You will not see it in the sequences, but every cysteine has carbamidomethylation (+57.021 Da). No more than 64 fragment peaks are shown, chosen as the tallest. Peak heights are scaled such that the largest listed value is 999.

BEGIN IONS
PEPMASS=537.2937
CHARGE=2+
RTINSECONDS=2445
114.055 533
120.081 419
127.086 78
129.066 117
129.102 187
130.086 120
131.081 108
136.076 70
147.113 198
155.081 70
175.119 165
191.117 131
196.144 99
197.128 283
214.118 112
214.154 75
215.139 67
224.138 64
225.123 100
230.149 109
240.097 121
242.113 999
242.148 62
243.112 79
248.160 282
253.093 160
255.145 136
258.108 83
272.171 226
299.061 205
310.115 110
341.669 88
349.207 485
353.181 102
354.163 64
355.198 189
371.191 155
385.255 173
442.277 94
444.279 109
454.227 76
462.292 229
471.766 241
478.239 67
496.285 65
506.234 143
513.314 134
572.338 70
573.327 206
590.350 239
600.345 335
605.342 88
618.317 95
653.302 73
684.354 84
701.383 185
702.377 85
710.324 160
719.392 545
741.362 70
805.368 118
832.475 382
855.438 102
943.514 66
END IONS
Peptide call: (ac)-AQLEQLTTK [firm, 99%]
Modified residues: acetylation on the N-terminus | Formula: C46H80N12O17 | Mass error: -3.3 ppm | Protein's organism: Homo sapiens | Residues whose order the peaks leave open: none
Peak assignments: b1 at 114.055, y1-H2O at 129.102, y1-NH3 at 130.086, y1 at 147.113, internal LT-H2O at 197.128, a2 at 214.118, internal QL-CO at 214.154, internal LT at 215.139, y2-H2O at 230.149, internal EQ-H2O at 240.097, b2 at 242.113, internal QL at 242.148, y2 at 248.160, internal EQ at 258.108, y3 at 349.207, internal QLE-H2O at 353.181, b3 at 355.198, internal QLE at 371.191, y4-H2O at 444.279, y4 at 462.292, y8-H2O^2 at 471.766, y5-H2O at 572.338, y5-NH3 at 573.327, y5 at 590.350, y6-H2O at 701.383, y6 at 719.392, y7 at 832.475, y8-NH3 at 943.514

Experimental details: The biological source of the sample is Homo sapiens. The proteins had been digested by trypsin. The fragmentation method was HCD.